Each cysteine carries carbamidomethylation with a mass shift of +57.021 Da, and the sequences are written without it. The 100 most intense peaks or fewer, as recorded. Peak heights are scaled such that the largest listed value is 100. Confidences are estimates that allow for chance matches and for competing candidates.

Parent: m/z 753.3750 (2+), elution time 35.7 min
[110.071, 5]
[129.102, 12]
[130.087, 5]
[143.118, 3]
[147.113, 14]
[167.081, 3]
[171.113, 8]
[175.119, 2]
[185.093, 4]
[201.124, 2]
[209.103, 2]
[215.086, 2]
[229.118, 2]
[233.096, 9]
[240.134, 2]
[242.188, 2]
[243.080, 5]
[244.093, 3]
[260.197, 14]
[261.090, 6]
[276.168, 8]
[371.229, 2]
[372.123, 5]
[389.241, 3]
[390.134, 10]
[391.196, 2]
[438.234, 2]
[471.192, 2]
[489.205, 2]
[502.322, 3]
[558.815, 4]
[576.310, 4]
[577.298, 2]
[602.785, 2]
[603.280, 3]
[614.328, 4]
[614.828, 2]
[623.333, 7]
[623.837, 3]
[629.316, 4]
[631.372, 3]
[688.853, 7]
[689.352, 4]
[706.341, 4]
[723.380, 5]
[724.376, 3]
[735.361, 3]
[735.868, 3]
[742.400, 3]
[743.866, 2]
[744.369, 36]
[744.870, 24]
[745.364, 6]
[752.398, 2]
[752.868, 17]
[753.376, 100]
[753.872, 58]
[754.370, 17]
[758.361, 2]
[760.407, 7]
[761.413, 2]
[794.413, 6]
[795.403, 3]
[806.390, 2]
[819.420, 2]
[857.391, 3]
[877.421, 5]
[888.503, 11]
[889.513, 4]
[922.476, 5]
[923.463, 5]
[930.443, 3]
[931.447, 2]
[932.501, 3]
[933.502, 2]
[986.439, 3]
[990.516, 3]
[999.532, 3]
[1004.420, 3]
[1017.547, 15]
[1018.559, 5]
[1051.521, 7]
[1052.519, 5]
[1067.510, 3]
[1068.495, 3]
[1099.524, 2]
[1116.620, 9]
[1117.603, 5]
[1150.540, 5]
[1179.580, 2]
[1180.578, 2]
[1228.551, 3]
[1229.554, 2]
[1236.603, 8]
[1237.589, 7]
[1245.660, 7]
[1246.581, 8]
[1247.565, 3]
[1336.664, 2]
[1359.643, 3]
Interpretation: EMEVEKEELELK (prob. 0.99)
Precursor error: +1.6 ppm; Matched intensity: 67%; Bonds covered: 11 of 11; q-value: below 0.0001; Protein's organism: Mus musculus; Observed mass: 1504.735 Da
Peaks accounted for: {"147.11": "y1", "260.20": "y2", "389.24": "y3", "502.32": "y4", "631.37": "y5", "760.41": "y6", "888.50": "y7", "1017.55": "y8", "1116.62": "y9", "558.82": "y9++", "1245.66": "y10", "623.33": "y10++", "688.85": "y11++", "261.09": "b2", "390.13": "b3", "489.21": "b4", "1004.42": "b8", "1359.64": "b11", "129.10": "y1-H2O", "130.09": "y1-NH3", "242.19": "y2-H2O", "371.23": "y3-H2O", "742.40": "y6-H2O", "999.53": "y8-H2O", "614.33": "y10-H2O++", "243.08": "b2-H2O", "372.12": "b3-H2O", "471.19": "b4-H2O", "1228.55": "b10-H2O", "233.10": "a2", "744.37": "precursor-H2O++", "753.38": "precursor++", "201.12": "internal EV-CO", "229.12": "internal EV", "614.83": "y10-H2O++ isotope", "623.84": "y10++ isotope", "689.35": "y11++ isotope", "744.87": "precursor-H2O++ isotope", "753.87": "precursor++ isotope", "754.37": "precursor++ 2nd isotope", "761.41": "y6 isotope", "889.51": "y7 isotope", "1018.56": "y8 isotope", "1229.55": "b10-H2O isotope"}
Likely also present: VAVGQEQAFSVNTR/2 at m/z 753.39, with b2 171.11, y1 175.12, y2 276.17, y5 576.31, y6 723.38, y7 794.41, y8 922.48, y9 1051.52, y10 1179.58, y11 1236.60

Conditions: Species: Mus musculus. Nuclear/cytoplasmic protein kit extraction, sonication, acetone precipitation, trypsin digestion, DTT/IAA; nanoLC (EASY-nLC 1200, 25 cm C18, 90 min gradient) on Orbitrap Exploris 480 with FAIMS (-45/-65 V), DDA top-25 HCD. Sample details: material: primary myoblasts; genotype: floxed control (Tnf flox); time: 2 days differentiation; extract: nuclear protein fraction. Enzyme used for proteolysis: trypsin. Instrument = Orbitrap Exploris 480; fragmentation = HCD.